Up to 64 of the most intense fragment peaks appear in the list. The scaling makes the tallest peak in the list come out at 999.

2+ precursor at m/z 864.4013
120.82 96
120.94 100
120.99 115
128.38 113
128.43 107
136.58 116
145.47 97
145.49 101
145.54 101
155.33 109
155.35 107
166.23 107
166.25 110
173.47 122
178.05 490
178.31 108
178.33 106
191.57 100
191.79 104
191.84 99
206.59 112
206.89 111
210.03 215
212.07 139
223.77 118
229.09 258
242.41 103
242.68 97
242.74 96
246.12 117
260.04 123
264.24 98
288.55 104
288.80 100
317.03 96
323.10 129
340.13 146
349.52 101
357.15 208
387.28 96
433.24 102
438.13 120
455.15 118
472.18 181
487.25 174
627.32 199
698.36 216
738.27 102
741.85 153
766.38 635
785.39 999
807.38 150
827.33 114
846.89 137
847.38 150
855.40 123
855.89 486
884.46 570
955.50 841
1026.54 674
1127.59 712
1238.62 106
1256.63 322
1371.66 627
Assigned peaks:
433.24: y5
627.32: y6 +H[Carbamidomethyl]
698.36: y7 +A
785.39: y8 +S
884.46: y9 +V
955.50: y10 +A
1026.54: y11 +A
1127.59: y12 +T
1256.63: y13 +E
1371.66: y14 +D
807.38: y16++ +NQ
229.09: b2 +NN
357.15: b3 +Q
472.18: b4 +D
1238.62: y13-H2O
741.85: y15-NH3++
212.07: b2-NH3
340.13: b3-NH3
455.15: b4-NH3
827.33: b8-NH3
855.40: parent-H2O++
855.89: parent-NH3++
Best candidate: NNQDETAAVSAH[Carbamidomethyl]TGAGK - probable
Theoretical neutral mass: 1726.7871 Da | Bond coverage: 12 of 16 | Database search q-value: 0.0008 | Observed mass: 1726.788 Da

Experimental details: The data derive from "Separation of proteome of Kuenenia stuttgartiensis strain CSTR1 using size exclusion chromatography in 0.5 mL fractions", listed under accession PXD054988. The sample originates from Candidatus Kuenenia stuttgartensis. The sample: run type: fraction series; strain: CSTR1; material: cell extract; extract: size exclusion fraction F3 (0.5 mL); fraction: F3. Protein cleavage by trypsin. Spectra were acquired by HCD fragmentation; the instrument was Orbitrap Fusion.